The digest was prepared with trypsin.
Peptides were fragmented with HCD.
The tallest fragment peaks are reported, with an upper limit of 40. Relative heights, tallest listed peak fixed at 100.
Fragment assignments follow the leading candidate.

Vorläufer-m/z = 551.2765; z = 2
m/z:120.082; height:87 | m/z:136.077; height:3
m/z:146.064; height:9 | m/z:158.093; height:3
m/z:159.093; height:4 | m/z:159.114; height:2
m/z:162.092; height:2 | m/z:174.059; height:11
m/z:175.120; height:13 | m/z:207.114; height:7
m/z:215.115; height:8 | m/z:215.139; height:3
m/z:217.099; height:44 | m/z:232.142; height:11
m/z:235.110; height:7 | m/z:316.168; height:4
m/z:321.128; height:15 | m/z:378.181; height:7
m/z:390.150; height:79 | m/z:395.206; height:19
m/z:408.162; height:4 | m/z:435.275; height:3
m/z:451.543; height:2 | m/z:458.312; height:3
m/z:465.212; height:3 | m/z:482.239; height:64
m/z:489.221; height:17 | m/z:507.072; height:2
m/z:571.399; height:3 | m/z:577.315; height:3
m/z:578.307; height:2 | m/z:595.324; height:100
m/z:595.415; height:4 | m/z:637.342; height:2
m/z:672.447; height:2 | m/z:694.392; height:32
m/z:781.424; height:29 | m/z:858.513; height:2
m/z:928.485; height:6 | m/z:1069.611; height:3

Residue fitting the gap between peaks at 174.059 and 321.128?
Here the gap is 147.069, a match for phenylalanine (F) with its residue mass of 147.068.

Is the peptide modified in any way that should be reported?
Yep: acetylation on the N-terminus.

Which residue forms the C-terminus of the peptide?
Arginine (R).

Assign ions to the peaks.
y1: 175.120
y2: 232.142
y3: 395.206
y4: 482.239
y5: 595.324
y6: 694.392
y7: 781.424
y8: 928.485
b1: 174.059
b2: 321.128
b3: 408.162
y1-NH3: 158.093
y2-NH3: 215.115
y3-NH3: 378.181
y4-NH3: 465.212
y5-H2O: 577.315
b3-H2O: 390.150
b4-H2O: 489.221
a1: 146.064
int FS-CO: 207.114
int FS-H2O: 217.099
int FS: 235.110
immonium F: 120.082
immonium Y: 136.077

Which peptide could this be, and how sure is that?
[Acetyl]-MFSVLSYGR
Posterior probability: 0.99

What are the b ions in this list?
b1, b2 and b3.